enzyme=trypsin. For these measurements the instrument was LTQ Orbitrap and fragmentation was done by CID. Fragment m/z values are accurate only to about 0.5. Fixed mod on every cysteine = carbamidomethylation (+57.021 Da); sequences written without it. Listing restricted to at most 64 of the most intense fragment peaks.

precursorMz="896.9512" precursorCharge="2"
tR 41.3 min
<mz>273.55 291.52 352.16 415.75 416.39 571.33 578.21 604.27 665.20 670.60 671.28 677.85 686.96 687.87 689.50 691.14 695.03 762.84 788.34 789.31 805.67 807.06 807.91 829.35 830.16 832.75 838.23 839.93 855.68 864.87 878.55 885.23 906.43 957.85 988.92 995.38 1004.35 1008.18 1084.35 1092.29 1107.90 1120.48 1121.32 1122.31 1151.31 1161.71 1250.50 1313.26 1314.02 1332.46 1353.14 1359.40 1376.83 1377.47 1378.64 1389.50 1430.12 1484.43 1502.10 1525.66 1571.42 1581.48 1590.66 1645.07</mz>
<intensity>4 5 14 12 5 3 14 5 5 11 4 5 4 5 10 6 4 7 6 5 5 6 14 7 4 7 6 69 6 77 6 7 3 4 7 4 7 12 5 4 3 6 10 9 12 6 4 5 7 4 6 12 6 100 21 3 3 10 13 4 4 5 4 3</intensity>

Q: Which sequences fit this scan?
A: GGPGM[Oxidation]PEM[Oxidation]LSLSSIISGK
Conf.: 0.99

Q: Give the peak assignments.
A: 604.27 (y6); 691.14 (y7); 1004.35 (y10); 1151.31 (y11); 1377.47 (y13); 689.50 (y13++); 762.84 (y14++); 1581.48 (y15); 839.93 (y16++); 415.75 (b5); 1389.50 (b14); 1359.40 (y13-H2O); 1084.35 (b11-H2O); 1484.43 (b15-H2O); 1571.42 (b16-H2O); 1378.64 (y13 13C)

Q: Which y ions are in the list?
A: y6, y7, y10, y11, y13, y14, y15 and y16.

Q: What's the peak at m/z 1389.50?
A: mz=1389.50; ion=b14; description=the first 14 residues (GGPGMPEMLSLSSI), charge 1+

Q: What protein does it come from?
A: Dihydroxy-acid dehydratase (ilvD, A0A2T5IEG6), residues 447 to 464.